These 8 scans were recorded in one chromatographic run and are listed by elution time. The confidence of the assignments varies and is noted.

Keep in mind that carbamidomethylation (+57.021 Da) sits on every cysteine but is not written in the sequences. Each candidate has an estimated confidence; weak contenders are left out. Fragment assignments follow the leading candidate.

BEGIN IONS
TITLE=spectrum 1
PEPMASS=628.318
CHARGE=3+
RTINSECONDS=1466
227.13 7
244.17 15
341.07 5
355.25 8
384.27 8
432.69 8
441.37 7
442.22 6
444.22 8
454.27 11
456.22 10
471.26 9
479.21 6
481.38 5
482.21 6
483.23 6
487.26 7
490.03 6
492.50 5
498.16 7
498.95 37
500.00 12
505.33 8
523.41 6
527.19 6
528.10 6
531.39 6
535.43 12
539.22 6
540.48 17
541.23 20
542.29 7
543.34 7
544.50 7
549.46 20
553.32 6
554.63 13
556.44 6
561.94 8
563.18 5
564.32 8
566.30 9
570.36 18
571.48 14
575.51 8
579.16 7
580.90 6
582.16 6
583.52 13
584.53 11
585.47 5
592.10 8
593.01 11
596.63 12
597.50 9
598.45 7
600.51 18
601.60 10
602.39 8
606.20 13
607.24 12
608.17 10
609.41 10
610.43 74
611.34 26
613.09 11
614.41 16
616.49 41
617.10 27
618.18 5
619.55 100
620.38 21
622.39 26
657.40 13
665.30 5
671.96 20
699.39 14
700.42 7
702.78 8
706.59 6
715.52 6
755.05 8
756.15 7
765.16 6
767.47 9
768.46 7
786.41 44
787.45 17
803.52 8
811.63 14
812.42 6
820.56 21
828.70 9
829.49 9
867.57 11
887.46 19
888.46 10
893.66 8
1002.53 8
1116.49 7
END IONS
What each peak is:
* 244.17 = y(2)
* 355.25 = b(3)
* 384.27 = b(7)^2
* 441.37 = b(8)^2
* 444.22 = y(8)^2
* 454.27 = b(4)
* 471.26 = y(4)
* 498.95 = b(9)^2
* 541.23 = b(5)
* 542.29 = b(5) M+1
* 549.46 = b(10)^2
* 570.36 = y(5)
* 593.01 = b(11)^2
* 614.41 = y(11)-H2O^2
* 622.39 = parent-H2O^3
* 657.40 = b(12)^2
* 671.96 = y(12)^2
* 699.39 = y(6)
* 700.42 = y(6) M+1
* 715.52 = y(13)^2
* 767.47 = b(7)
* 786.41 = y(7)
* 787.45 = y(7) M+1
* 820.56 = b(15)^2
* 887.46 = y(8)
* 888.46 = y(8) M+1
* 893.66 = y(16)^2
* 1002.53 = y(9)
* 1116.49 = y(10)
Peptide: PEKVSPENDTSEVNLPK
Est. probability: 99%
Next best: none found

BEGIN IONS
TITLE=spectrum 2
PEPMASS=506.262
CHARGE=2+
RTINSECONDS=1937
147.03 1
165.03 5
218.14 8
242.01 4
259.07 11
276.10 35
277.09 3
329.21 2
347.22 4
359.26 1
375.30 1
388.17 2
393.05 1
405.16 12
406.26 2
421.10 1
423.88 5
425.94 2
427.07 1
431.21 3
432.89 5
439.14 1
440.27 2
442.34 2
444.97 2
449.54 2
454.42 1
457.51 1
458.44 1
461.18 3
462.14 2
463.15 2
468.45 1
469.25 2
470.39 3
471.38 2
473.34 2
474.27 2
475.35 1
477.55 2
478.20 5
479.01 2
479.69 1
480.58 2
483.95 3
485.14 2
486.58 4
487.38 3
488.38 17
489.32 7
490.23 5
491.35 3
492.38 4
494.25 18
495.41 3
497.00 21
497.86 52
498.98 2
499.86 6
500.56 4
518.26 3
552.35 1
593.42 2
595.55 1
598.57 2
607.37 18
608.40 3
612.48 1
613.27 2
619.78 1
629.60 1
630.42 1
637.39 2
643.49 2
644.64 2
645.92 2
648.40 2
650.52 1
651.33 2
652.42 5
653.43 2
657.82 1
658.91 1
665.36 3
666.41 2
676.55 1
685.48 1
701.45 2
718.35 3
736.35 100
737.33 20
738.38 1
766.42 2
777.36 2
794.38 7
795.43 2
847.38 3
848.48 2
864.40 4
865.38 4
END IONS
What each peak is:
* 218.14 = y(2)
* 259.07 = b(2)-NH3
* 276.10 = b(2)
* 329.21 = y(3)-H2O
* 347.22 = y(3)
* 405.16 = b(3)
* 406.26 = b(3) M+1
* 494.25 = y(4)
* 495.41 = y(4) M+1
* 497.00 = parent-H2O^2
* 518.26 = b(4)
* 607.37 = y(5)
* 608.40 = y(5) M+1
* 665.36 = b(5)
* 718.35 = y(6)-H2O
* 736.35 = y(6)
* 737.33 = y(6) M+1
* 794.38 = b(6)
* 795.43 = b(6) M+1
* 864.40 = y(7)
Peptide: FQEIFEAK
Est. probability: 99%
Next best: none found

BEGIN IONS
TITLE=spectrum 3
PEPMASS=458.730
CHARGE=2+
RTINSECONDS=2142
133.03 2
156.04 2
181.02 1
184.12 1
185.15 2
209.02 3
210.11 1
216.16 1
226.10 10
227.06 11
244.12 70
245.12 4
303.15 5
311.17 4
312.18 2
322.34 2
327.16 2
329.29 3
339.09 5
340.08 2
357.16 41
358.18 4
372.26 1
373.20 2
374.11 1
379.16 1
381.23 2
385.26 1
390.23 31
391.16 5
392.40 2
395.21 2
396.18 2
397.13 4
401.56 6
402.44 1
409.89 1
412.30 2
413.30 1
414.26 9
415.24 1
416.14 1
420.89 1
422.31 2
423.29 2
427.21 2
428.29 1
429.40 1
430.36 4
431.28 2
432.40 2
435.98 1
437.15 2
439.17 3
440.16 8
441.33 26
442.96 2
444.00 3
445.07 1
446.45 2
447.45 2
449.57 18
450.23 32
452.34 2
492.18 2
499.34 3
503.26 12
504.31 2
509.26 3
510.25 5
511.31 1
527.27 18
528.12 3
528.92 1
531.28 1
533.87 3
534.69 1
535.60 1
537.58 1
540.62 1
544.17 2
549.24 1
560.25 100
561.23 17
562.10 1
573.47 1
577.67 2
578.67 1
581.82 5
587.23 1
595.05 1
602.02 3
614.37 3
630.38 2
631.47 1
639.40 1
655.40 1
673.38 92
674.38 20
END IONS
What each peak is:
* 226.10 = b(2)-H2O
* 227.06 = b(2)-NH3
* 244.12 = b(2)
* 303.15 = y(2)
* 339.09 = b(3)-H2O
* 357.16 = b(3)
* 358.18 = b(3) M+1
* 390.23 = y(3)
* 391.16 = y(3) M+1
* 397.13 = b(4)-NH3
* 414.26 = b(4)
* 415.24 = b(4) M+1
* 449.57 = parent-H2O^2
* 503.26 = y(4)
* 504.31 = y(4) M+1
* 509.26 = b(5)-H2O
* 510.25 = b(5)-NH3
* 511.31 = b(5)-NH3 M+1
* 527.27 = b(5)
* 528.12 = b(5) M+1
* 560.25 = y(5)
* 561.23 = y(5) M+1
* 614.37 = b(6)
* 673.38 = y(6)
* 674.38 = y(6) M+1
Peptide: DQLGLSFH
Est. probability: 99%
Next best: none found

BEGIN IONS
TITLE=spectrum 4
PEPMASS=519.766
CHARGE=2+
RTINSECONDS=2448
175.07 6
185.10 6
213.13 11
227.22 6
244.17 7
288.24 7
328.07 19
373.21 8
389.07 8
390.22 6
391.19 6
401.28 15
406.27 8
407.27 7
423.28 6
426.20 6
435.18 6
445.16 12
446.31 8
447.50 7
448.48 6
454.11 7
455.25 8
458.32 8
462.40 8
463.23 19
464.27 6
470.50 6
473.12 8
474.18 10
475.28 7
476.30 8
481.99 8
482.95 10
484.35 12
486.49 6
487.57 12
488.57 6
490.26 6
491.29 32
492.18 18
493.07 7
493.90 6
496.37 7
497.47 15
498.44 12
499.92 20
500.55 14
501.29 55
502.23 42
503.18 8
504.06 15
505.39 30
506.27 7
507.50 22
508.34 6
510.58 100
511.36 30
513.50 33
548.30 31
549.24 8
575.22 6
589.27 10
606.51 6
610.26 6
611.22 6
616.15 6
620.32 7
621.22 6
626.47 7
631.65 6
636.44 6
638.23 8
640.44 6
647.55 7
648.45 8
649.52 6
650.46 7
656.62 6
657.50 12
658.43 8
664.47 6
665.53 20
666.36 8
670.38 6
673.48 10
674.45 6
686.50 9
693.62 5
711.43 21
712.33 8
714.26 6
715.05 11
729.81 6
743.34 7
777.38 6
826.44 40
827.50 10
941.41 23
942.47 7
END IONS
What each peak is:
* 175.07 = y(1)
* 185.10 = a(2)
* 213.13 = b(2)
* 288.24 = y(2)
* 328.07 = b(3)
* 401.28 = y(3)
* 473.12 = b(4)-H2O
* 491.29 = b(4)
* 510.58 = parent-H2O^2
* 548.30 = y(4)
* 549.24 = y(4) M+1
* 610.26 = a(5)
* 620.32 = b(5)-H2O
* 638.23 = b(5)
* 711.43 = y(5)
* 712.33 = y(5) M+1
* 826.44 = y(6)
* 827.50 = y(6) M+1
* 941.41 = y(7)
* 942.47 = y(7) M+1
Peptide: PDDYFLLR
Est. probability: 99%
Next best: none found

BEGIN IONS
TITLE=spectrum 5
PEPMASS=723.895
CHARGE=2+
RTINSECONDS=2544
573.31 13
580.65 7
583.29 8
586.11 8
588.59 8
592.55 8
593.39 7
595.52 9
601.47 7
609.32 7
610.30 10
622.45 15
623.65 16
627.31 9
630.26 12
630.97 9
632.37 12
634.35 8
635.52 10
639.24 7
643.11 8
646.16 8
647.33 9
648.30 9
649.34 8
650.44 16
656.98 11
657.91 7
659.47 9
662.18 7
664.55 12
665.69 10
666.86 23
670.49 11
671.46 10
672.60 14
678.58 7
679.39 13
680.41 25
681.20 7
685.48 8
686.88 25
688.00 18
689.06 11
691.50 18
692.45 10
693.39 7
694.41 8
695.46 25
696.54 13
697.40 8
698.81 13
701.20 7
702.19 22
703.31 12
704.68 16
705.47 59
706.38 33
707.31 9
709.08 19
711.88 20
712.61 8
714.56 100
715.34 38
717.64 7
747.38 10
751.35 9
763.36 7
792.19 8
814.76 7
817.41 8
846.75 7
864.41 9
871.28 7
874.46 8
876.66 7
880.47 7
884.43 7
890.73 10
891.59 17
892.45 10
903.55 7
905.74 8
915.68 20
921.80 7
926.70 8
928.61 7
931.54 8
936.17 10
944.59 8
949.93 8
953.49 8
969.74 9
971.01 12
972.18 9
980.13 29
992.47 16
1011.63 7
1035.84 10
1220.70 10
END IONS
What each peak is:
* 583.29 = b(5)
* 622.45 = y(5)
* 679.39 = b(6)-NH3
* 714.56 = parent-H2O^2
* 751.35 = y(6)
* 864.41 = y(7)
* 992.47 = y(8)
* 1220.70 = y(10)
Peptide: LLDIQLENYTPK
Est. probability: 70%
Next best: none found

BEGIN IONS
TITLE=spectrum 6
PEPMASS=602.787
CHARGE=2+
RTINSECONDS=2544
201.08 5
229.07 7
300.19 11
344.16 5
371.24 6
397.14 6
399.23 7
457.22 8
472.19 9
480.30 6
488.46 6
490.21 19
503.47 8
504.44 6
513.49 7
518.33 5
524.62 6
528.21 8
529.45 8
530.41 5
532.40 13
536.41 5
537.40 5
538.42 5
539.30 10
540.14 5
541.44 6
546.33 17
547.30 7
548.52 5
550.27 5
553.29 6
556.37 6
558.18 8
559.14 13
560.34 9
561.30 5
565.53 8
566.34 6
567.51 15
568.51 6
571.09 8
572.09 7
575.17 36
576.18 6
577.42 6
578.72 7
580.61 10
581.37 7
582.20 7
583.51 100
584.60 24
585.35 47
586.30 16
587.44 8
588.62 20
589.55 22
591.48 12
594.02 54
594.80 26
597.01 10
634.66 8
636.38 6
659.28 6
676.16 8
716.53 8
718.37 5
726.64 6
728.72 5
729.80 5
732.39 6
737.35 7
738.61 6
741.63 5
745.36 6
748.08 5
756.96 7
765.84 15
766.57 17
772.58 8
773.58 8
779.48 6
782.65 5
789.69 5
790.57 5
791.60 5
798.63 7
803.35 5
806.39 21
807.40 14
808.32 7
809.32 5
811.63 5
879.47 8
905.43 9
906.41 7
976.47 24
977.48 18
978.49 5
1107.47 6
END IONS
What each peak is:
* 201.08 = a(2)
* 229.07 = b(2)
* 300.19 = b(3)
* 371.24 = a(4)
* 397.14 = y(3)
* 399.23 = b(4)
* 528.21 = b(5)-H2O
* 546.33 = b(5)
* 547.30 = b(5) M+1
* 594.02 = parent-H2O^2
* 659.28 = y(5)
* 806.39 = y(6)
* 807.40 = y(6) M+1
* 905.43 = y(7)
* 906.41 = y(7) M+1
* 976.47 = y(8)
* 977.48 = y(8) M+1
* 1107.47 = y(9)
Peptide: PMAVFFDYSK
Est. probability: 90%
Next best: none found

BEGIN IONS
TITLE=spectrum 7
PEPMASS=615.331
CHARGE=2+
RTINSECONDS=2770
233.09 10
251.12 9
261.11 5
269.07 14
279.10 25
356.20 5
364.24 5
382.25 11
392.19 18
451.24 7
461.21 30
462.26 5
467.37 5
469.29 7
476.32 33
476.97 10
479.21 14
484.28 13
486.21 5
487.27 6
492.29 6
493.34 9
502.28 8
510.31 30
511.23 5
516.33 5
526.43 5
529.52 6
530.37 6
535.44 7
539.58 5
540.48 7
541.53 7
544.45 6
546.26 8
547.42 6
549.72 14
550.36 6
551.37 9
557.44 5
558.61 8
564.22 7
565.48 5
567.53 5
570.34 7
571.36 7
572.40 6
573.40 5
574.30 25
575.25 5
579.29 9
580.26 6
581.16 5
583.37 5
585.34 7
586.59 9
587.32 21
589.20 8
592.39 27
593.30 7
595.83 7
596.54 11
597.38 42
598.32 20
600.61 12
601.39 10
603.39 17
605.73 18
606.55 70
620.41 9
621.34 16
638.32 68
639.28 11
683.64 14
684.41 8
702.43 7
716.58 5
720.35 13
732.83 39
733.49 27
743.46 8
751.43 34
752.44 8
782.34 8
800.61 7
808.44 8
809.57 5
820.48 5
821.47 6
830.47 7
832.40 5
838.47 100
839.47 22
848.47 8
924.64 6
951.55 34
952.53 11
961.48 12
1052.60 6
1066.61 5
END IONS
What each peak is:
* 251.12 = a(2) or y(2)-H2O
* 261.11 = b(2)-H2O
* 269.07 = y(2)
* 279.10 = b(2)
* 382.25 = y(3)
* 392.19 = b(3)
* 451.24 = a(4)
* 461.21 = b(4)-H2O
* 462.26 = b(4)-H2O M+1
* 476.32 = y(8)^2
* 479.21 = b(4)
* 492.29 = y(4)-H2O
* 493.34 = y(4)-NH3
* 510.31 = y(4)
* 511.23 = y(4) M+1
* 574.30 = b(5)-H2O
* 575.25 = b(5)-H2O M+1
* 592.39 = b(5)
* 593.30 = b(5) M+1
* 606.55 = parent-H2O^2
* 621.34 = y(5)-NH3
* 638.32 = y(5)
* 639.28 = y(5) M+1
* 702.43 = b(6)-H2O
* 720.35 = b(6)
* 751.43 = y(6)
* 752.44 = y(6) M+1
* 821.47 = y(7)-NH3
* 830.47 = b(7)-H2O
* 838.47 = y(7)
* 839.47 = y(7) M+1
* 848.47 = b(7)
* 951.55 = y(8)
* 952.53 = y(8) M+1
* 961.48 = b(8)
* 1066.61 = y(9)
Peptide: YDISIQQLHL
Est. probability: 99%
Next best: none found

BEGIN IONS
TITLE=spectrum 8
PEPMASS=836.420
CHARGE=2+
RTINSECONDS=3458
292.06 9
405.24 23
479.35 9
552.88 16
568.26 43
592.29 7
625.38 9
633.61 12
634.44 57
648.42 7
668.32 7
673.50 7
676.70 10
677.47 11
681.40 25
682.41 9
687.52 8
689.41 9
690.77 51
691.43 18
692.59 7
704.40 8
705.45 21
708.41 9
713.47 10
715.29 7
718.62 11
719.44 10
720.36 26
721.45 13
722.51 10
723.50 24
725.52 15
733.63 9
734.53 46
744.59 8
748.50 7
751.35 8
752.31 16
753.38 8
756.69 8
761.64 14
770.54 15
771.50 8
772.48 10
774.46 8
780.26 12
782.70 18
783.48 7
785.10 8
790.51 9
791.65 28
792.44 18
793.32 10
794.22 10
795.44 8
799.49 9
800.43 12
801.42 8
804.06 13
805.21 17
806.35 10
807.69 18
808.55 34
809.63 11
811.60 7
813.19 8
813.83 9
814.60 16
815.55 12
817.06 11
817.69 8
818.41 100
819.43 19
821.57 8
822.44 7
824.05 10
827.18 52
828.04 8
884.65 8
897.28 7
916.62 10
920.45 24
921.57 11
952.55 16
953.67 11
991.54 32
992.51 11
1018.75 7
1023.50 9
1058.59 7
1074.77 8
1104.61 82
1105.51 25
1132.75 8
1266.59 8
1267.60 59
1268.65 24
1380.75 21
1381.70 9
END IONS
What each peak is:
* 292.06 = y(3)
* 405.24 = y(4)
* 568.26 = y(5)
* 634.44 = b(11)^2
* 681.40 = y(6)
* 682.41 = y(6) M+1
* 690.77 = b(12)^2
* 720.36 = b(6)
* 721.45 = b(6) M+1
* 734.53 = b(13)^2
* 752.31 = y(7)
* 753.38 = y(7) M+1
* 827.18 = parent-H2O^2
* 920.45 = b(8)
* 921.57 = b(8) M+1
* 952.55 = y(9)
* 953.67 = y(9) M+1
* 991.54 = b(9)
* 992.51 = b(9) M+1
* 1104.61 = b(10)
* 1105.51 = b(10) M+1
* 1267.60 = b(11)
* 1268.65 = b(11) M+1
* 1380.75 = b(12)
* 1381.70 = b(12) M+1
Peptide: HWEGPISLALYLSDA
Est. probability: 99%
Next best: none found

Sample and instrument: The sample: run type: standard; material: synthetic tryptic peptide pool. Precursors were fragmented using CID; instrument: Orbitrap Fusion ETD. Fragment m/z values are accurate only to about 0.5. Material: synthetic peptides.